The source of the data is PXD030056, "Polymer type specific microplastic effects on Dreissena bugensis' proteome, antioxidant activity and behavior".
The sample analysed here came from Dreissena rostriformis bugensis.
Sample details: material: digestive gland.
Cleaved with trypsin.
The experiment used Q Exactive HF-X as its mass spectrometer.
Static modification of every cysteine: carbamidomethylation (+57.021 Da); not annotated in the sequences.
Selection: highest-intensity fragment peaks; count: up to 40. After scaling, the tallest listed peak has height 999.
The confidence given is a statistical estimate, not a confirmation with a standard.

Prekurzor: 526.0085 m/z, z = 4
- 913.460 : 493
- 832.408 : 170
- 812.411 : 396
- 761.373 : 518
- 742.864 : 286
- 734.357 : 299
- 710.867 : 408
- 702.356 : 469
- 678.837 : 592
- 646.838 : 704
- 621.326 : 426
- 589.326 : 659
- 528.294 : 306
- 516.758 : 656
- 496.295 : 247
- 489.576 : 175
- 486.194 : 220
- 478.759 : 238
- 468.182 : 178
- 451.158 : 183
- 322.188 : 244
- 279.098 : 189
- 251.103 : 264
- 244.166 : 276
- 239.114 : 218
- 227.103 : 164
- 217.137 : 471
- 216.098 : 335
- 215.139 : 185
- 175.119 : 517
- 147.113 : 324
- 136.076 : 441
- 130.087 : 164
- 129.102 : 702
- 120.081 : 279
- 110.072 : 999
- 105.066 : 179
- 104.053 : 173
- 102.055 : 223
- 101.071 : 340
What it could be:
  SQGGSSIQDGEVELM[+15.9949]VHRR, probability 90%
PTMs: oxidation on M15 | Molecular formula: C84H141N29O32S | Bonds covered: 7 of 18 | Source protein: alpha-mannosidase (DPMN_035724, A0A9D4M9P2) | Observed mass: 2100.005 Da | Stretches of unproven order: S1-Q2, G3-I7, G10-E11, E13-R18
Assigned peaks:
ion	m/z
immonium Q	101.071
immonium E	102.055
immonium M	104.053
immonium H	110.072
y1	175.119
b2	216.098
y7^2	478.759
b6-18	486.194
y8-64^2	496.295
y8^2	528.294
y10-64^2	589.326
y10^2	621.326
y11-64^2	646.838
y11^2	678.837
y12-64^2	710.867
y12-17^2	734.357
y12^2	742.864